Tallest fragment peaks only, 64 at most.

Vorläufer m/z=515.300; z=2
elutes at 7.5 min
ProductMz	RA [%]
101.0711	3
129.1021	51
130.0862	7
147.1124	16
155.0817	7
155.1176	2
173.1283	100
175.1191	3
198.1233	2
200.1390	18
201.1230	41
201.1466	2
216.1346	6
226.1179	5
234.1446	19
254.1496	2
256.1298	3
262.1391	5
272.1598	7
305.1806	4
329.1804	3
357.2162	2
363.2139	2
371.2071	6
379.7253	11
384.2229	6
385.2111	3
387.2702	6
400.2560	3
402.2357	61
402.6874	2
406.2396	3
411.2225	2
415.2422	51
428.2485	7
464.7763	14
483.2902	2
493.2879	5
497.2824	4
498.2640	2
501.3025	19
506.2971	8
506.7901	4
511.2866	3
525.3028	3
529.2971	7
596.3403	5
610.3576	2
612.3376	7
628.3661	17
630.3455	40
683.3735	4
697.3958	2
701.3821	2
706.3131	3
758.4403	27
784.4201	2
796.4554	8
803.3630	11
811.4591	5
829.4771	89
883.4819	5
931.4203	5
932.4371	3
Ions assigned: 147.11 is y1+ +K, 234.14 is y2+ +S, 305.18 is y3+ +A, 402.24 is y4+ +P, 501.30 is y5+ +V, 630.35 is y6+ +E, 758.44 is y7+ +K, 379.73 is y7++, 829.48 is y8+ +A, 415.24 is y8++, 464.78 is y9++ +V, 201.12 is b2+ +TV, 272.16 is b3+ +A, 400.26 is b4+ +K, 529.30 is b5+ +E, 628.37 is b6+ +V, 363.21 is b7++ +P, 796.46 is b8+ +A, 883.48 is b9+ +S, 129.10 is y1-H2O+, 130.09 is y1-NH3+, 216.13 is y2-H2O+, 384.22 is y4-H2O+, 385.21 is y4-NH3+, 483.29 is y5-H2O+, 612.34 is y6-H2O+, 371.21 is y7-NH3++, 811.46 is y8-H2O+, 406.24 is y8-H2O++, 254.15 is b3-H2O+, 511.29 is b5-H2O+, 610.36 is b6-H2O+, 173.13 is a2+, 506.30 is prec-H2O++, 506.79 is prec-NH3++, 200.14 is internal AK, 256.13 is internal PAS, 329.18 is internal AKE, 428.25 is internal VAKE
Top hit: TVAKEVPASK
Posterior probability: 99%
Modifications: none; Molecular formula: C45H80N12O15; Monoisotopic mass: 1028.5866 Da; Bonds covered: 9 of 9; Measured neutral mass: 1028.585 Da; Order not shown by the fragments: none

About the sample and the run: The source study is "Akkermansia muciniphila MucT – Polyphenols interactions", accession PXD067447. The sample was taken from Akkermansia muciniphila ATCC BAA-835. The sample: strain: MucT (ATCC BAA-835); material: cells; medium: basal medium; treatment: vehicle control; time: 21 h. Cleaved with trypsin. The peptide ions were fragmented by HCD; the mass spectrometer was Orbitrap Exploris 480.